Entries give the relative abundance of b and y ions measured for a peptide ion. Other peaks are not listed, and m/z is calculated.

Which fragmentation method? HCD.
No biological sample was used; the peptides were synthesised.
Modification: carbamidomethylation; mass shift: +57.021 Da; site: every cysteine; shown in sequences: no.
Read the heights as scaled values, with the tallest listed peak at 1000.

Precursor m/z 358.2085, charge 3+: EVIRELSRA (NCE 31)
366.2116 = 1000 "y6(2+)"
422.7536 = 884 "y7(2+)"
333.1881 = 784 "y3"
575.3148 = 268 "y5"
446.2722 = 218 "y4"
472.2878 = 86 "y8(2+)"
246.1561 = 36 "y2"

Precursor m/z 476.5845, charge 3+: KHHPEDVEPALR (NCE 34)
456.2929 = 1000 "y4"
175.1190 = 300 "y1"
228.6501 = 230 "y4(2+)"
372.6748 = 215 "b6(2+)"
585.3355 = 175 "y5"
403.2201 = 167 "b3"
422.2090 = 118 "b7(2+)"
799.4308 = 111 "y7"
359.2401 = 111 "y3"
486.7303 = 99 "b8(2+)"
513.2667 = 91 "y9(2+)"
684.4039 = 78 "y6"
288.2030 = 73 "y2"
266.1612 = 71 "b2"
1025.5262 = 66 "y9"
744.3423 = 56 "b6"
843.4108 = 53 "b7"
928.4734 = 48 "y8"
315.1613 = 41 "b5(2+)"
581.7962 = 36 "y10(2+)"
650.3256 = 31 "y11(2+)"
972.4534 = 23 "b8"
629.3154 = 13 "b5"
464.7404 = 13 "y8(2+)"
202.1137 = 13 "b3(2+)"

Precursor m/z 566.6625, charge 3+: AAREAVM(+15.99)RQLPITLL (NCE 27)
727.4008 = 1000 "b13(2+)"
783.9429 = 560 "b14(2+)"
676.8770 = 407 "b12(2+)"
571.8086 = 360 "b10(2+)"
245.1860 = 163 "y2"
132.1019 = 160 "y1"
346.2336 = 23 "y3"
515.2665 = 23 "b9(2+)"
556.3705 = 18 "y5"
620.3350 = 7 "b11(2+)"
451.2373 = 6 "b8(2+)"
499.2623 = 4 "b5"

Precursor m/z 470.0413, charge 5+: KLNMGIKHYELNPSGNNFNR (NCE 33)
175.1190 = 1000 "y1"
289.1619 = 838 "y2"
436.2303 = 659 "y3"
721.3846 = 445 "b12(2+)"
607.8212 = 369 "b10(2+)"
664.3632 = 357 "b11(2+)"
550.2732 = 356 "y4"
481.2589 = 313 "b12(3+)"
443.2445 = 149 "b11(3+)"
544.2912 = 144 "b5"
405.5499 = 140 "b10(3+)"
356.2292 = 123 "b3"
461.7682 = 112 "b8(2+)"
218.6188 = 96 "y3(2+)"
242.1863 = 94 "b2"
543.2999 = 93 "b9(2+)"
657.3752 = 89 "b6"
329.1913 = 55 "b6(2+)"
808.3696 = 38 "y7"
841.9378 = 37 "b15(2+)"
275.6403 = 16 "y4(2+)"
272.6492 = 15 "b5(2+)"

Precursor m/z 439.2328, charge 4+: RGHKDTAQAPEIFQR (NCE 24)
483.2492 = 1000 "b9(2+)"
450.2459 = 843 "y3"
596.2969 = 785 "b11(2+)"
563.3300 = 448 "y4"
395.2163 = 369 "y6(2+)"
789.4254 = 202 "y6"
692.3726 = 195 "y5"
447.7307 = 185 "b8(2+)"
303.1775 = 155 "y2"
175.1190 = 126 "y1"
652.8389 = 84 "b12(2+)"
322.5019 = 67 "b9(3+)"
282.1686 = 59 "y4(2+)"
225.6266 = 53 "y3(2+)"
383.7014 = 48 "b7(2+)"
351.1888 = 44 "b3"
531.7756 = 43 "b10(2+)"

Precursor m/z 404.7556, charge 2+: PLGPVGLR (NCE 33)
598.3671 = 1000 "y6"
711.4512 = 394 "y7"
211.1441 = 166 "b2"
541.3456 = 149 "y5"
175.1190 = 84 "y1"
268.1656 = 69 "b3"
271.1765 = 58 "y5(2+)"
345.2245 = 50 "y3"
444.2929 = 30 "y4"
288.2030 = 15 "y2"
299.6872 = 11 "y6(2+)"
521.3082 = 6 "b6"
634.3923 = 5 "b7"